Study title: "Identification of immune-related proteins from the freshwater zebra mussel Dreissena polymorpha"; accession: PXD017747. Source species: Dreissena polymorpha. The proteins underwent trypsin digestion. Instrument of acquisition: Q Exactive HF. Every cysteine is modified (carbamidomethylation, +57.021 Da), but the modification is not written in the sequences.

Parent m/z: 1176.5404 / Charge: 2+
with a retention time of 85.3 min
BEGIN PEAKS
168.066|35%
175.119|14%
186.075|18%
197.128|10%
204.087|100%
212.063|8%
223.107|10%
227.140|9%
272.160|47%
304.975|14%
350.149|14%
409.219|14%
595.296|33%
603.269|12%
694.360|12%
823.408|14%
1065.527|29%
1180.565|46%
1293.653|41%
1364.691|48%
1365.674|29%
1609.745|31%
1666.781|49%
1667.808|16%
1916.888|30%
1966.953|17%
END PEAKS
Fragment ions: 175.119 y1 +R | 409.219 y3 +YA | 595.296 y4 +W | 694.360 y5 +V | 823.408 y6 +E | 1065.527 y8 +EL | 1180.565 y9 +D | 1293.653 y10 +I | 1364.691 y11 +A | 1609.745 y13 +NM | 1666.781 y14 +G | 1916.888 y16 +SY | 350.149 int WY
Best hit: GQSYSYGNMAIDELEVWYAR - 90%
Monoisotopic mass: 2351.0528 Da
Share of listed intensity explained: 53%
Backbone bonds with an ion: 12 of 19
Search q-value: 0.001
Protein match: Uncharacterized protein (DPMN_186670, A0A9D4DQ24)
Protein positions: 848-867
Organism: Dreissena polymorpha
Precursor neutral mass: 2351.066 Da
Order not shown by the fragments: G1-Y4, S5-Y6, N8-M9, E13-L14, Y18-A19